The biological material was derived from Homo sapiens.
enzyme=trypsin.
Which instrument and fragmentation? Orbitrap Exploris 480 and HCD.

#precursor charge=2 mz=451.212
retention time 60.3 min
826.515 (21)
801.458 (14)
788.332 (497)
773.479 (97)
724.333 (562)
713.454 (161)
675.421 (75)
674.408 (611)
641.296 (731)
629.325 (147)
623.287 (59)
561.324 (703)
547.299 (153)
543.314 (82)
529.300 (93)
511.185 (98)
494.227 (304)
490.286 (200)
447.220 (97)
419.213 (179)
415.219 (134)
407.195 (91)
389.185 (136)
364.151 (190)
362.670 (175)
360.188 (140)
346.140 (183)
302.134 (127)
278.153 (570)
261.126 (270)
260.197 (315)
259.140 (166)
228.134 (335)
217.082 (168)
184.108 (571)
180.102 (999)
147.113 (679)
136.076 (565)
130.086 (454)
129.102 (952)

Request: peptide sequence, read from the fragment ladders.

The precursor ion (m/z 451.212, charge 2+) has a neutral mass of 900.409 Da.

Series: y; read from: C-terminus; start: water plus a proton (19.018):
y1 147.113: +128.095 = K
y2 278.153: +131.040 = M
y3 407.195: +129.042 = E
y4 494.227: +87.032 = S
y5 641.296: +147.069 = F
y6 788.332: +147.036 = M(+15.99)
Final y -> MH+: 113.08 = L/I

The peptide matched here is IM[+15.9949]FSEMK; its mass is calculated as 900.409 Da. The steps do not tell L from I, so the letters chosen there are not shown by the ladders.

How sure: very strong, 99%
Matched peaks: y1-18 129.102; y1-17 130.086; y1 147.113; b2 261.126; y2 278.153; int(FSE-18) 346.140; int(FSE) 364.151; y3-18 389.185; y3 407.195; precursor-64^2 419.213; y4 494.227; int(M[+15.9949]FSE) 511.185; y5-18 623.287; y5 641.296; y6-64 724.333; y6 788.332